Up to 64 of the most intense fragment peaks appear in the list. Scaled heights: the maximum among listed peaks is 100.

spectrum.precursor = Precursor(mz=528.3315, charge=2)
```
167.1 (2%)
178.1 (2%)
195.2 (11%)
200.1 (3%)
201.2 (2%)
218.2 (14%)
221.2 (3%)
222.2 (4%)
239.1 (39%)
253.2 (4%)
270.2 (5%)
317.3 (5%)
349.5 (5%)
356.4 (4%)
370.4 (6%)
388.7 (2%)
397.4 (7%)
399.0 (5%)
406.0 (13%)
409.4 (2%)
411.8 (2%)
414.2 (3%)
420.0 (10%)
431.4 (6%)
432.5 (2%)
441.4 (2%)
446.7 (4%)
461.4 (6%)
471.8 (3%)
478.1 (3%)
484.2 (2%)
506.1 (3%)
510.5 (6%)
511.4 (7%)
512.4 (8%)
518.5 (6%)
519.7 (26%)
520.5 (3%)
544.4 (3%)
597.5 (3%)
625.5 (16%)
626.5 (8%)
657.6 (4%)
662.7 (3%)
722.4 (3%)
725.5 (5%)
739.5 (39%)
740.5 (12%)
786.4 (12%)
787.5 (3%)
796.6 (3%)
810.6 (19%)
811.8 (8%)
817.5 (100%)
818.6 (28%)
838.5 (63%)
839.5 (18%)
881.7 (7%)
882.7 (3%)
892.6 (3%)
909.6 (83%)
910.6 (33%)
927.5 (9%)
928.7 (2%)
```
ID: LREIINVAK [firm]
Mods: none
Theoretical neutral mass: 1054.6499 Da
Share of listed intensity explained: 50%
Bonds covered: 7 of 8
Residues whose order the peaks leave open: E3-I4
Peak labels:
```
167.1 (2%) = n/a
178.1 (2%) = n/a
195.2 (11%) = n/a
200.1 (3%) = n/a
201.2 (2%) = n/a
218.2 (14%) = y2
221.2 (3%) = n/a
222.2 (4%) = n/a
239.1 (39%) = n/a
253.2 (4%) = b2-NH3
270.2 (5%) = b2
317.3 (5%) = y3
349.5 (5%) = n/a
356.4 (4%) = n/a
370.4 (6%) = n/a
388.7 (2%) = n/a
397.4 (7%) = n/a
399.0 (5%) = n/a
406.0 (13%) = n/a
409.4 (2%) = n/a
411.8 (2%) = n/a
414.2 (3%) = n/a
420.0 (10%) = b7^2
431.4 (6%) = n/a
432.5 (2%) = n/a
441.4 (2%) = n/a
446.7 (4%) = n/a
461.4 (6%) = n/a
471.8 (3%) = y8^2
478.1 (3%) = n/a
484.2 (2%) = n/a
506.1 (3%) = n/a
510.5 (6%) = n/a
511.4 (7%) = n/a
512.4 (8%) = b4
518.5 (6%) = n/a
519.7 (26%) = n/a
520.5 (3%) = n/a
544.4 (3%) = y5
597.5 (3%) = a5
625.5 (16%) = b5
626.5 (8%) = b5+i
657.6 (4%) = n/a
662.7 (3%) = n/a
722.4 (3%) = b6-NH3
725.5 (5%) = n/a
739.5 (39%) = b6
740.5 (12%) = b6+i
786.4 (12%) = y7
787.5 (3%) = y7+i
796.6 (3%) = n/a
810.6 (19%) = a7
811.8 (8%) = n/a
817.5 (100%) = n/a
818.6 (28%) = n/a
838.5 (63%) = b7
839.5 (18%) = b7+i
881.7 (7%) = n/a
882.7 (3%) = n/a
892.6 (3%) = b8-NH3
909.6 (83%) = b8
910.6 (33%) = b8+i
927.5 (9%) = n/a
928.7 (2%) = n/a
```

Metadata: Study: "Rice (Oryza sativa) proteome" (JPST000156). The sample under study is from Oryza sativa. Recorded for this sample: material: undifferentiated cultured cells; extract: tryptic digest. The proteins had been digested by trypsin. The instrument in this experiment was LTQ Orbitrap. Low-resolution MS/MS; allow 0.5 m/z on fragment masses.